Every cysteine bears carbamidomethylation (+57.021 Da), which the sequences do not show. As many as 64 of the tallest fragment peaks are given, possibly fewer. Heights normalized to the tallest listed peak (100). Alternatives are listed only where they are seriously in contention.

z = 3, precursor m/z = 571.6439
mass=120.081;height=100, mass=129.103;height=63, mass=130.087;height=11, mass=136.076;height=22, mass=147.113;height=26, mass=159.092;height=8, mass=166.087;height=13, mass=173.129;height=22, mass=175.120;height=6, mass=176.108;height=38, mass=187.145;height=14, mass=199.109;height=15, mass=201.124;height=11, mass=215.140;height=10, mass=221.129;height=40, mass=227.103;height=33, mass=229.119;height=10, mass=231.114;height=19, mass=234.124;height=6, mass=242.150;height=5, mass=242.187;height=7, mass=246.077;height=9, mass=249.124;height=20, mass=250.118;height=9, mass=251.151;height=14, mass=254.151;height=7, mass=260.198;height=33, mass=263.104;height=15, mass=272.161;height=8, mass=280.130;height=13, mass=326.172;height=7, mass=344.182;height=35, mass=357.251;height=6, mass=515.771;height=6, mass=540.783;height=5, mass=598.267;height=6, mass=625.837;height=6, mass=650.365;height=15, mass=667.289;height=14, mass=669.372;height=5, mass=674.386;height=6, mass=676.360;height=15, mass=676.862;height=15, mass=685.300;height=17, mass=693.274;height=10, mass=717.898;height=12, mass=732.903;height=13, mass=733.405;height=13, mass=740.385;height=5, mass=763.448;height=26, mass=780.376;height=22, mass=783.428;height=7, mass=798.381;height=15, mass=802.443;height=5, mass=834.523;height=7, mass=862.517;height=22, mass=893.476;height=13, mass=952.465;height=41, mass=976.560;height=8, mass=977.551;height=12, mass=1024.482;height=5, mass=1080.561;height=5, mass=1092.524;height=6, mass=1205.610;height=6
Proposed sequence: FTLTGLKPDTTYDIK
Reliability: 0.99
Modified residues: none; Chemical formula: C79H125N17O25; Theoretical neutral mass: 1711.9033 Da; Error: +3.9 ppm; Share of listed intensity explained: 48%; Cleavages seen: 9 of 14; Protein's organism: Homo sapiens; Stretches of unproven order: G5-L6, P8-D9, T10-D13
Fragment assignments:
120.081: imm F
129.103: y1-H2O
130.087: y1-NH3
136.076: imm Y
147.113: y1
221.129: a2
231.114: b2-H2O
242.187: y2-H2O
249.124: b2
254.151: int(LTG-H2O)
260.198: y2
272.161: int(LTG)
540.783: y9(2+)
625.837: y11(2+)
676.360: y12(2+)
676.862: y12(2+)+i
693.274: int(PDTTYD)
732.903: y13(2+)
733.405: y13(2+)+i
740.385: y6
783.428: y14(2+)
952.465: y8
1080.561: y9

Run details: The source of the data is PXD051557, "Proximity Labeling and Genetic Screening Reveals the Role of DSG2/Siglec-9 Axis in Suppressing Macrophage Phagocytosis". The specimen is from Homo sapiens. Protein digestion was performed with trypsin. Setup: Q Exactive, HCD.